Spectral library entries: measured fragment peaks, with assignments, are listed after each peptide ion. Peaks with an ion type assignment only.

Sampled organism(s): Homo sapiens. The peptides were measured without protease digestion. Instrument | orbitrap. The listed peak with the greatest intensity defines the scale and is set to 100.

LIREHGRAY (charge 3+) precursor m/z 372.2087
110.071 18 immonium H
112.087 5 immonium R-NH3
136.076 10 immonium Y
182.081 4 y1
199.180 6 a2
253.118 5 y2
285.167 3 internal GRA
302.154 3 y5^2
436.212 10 y7-NH3^2
466.241 19 y4
603.300 7 y5
732.343 9 y6
871.416 3 y7-NH3
888.441 26 y7
984.503 16 y8-NH3
1001.527 100 y8
Match probability: 99%

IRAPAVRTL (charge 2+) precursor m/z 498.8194
112.087 5 immonium R-NH3
132.102 10 y1
215.139 3 y2-H2O
240.134 3 internal APA
253.166 16 b2-NH3
270.193 5 b2
382.748 8 b7^2
509.319 9 b5
580.393 7 a6
608.388 8 b6
656.408 18 y6
709.439 4 y7-H2O
727.446 23 y7
747.462 6 b7-NH3
866.520 10 y8-NH3
883.546 72 y8
996.631 100 precursor
Match probability: 99%

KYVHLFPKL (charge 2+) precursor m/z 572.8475
110.071 12 immonium H
120.081 57 immonium F
132.102 5 y1
136.076 100 immonium Y
260.197 5 y2
350.219 6 internal VHL
357.250 7 y3
373.223 3 b3-H2O
398.219 6 internal HLF
400.198 5 internal YVH
504.319 5 y4
528.292 6 b4
641.377 6 b5
Match probability: 99%

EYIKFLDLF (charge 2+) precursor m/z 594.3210
120.081 100 immonium F
136.076 29 immonium Y
166.086 51 y1
201.123 12 internal LD-CO
229.118 4 internal LD
242.186 9 internal IK
261.160 4 y2-H2O
265.118 27 a2
275.103 3 b2-H2O
279.170 5 y2
293.113 16 b2
376.187 16 y3-H2O
389.255 7 internal IKF
406.197 3 b3
502.338 2 internal IKFL
504.281 16 internal KFLD
663.350 17 b5-H2O
681.360 4 b5
776.433 3 b6-H2O
891.461 8 b7-H2O
909.469 4 b7
Match probability: 99%

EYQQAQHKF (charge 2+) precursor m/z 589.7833
110.071 61 immonium H
120.081 18 immonium F
136.076 100 immonium Y
265.119 73 a2
275.103 27 b2-H2O
294.181 29 y2
328.161 9 internal QQA
337.161 9 internal AQH
403.160 36 b3-H2O
431.240 31 y3
465.257 16 internal AQHK
531.227 8 b4-H2O
542.271 10 y4-NH3
613.315 8 y5-NH3
630.334 20 y5
741.369 17 y6-NH3
758.392 9 y6
869.429 28 y7-NH3
Match probability: 99%

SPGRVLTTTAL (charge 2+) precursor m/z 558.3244
132.102 100 y1
157.097 26 a2
167.082 14 b2-H2O
185.092 47 b2
203.139 19 y2
610.367 25 b6
693.405 16 b7-H2O
711.416 14 b7
794.452 25 b8-H2O
895.499 22 b9-H2O
Match probability: 99%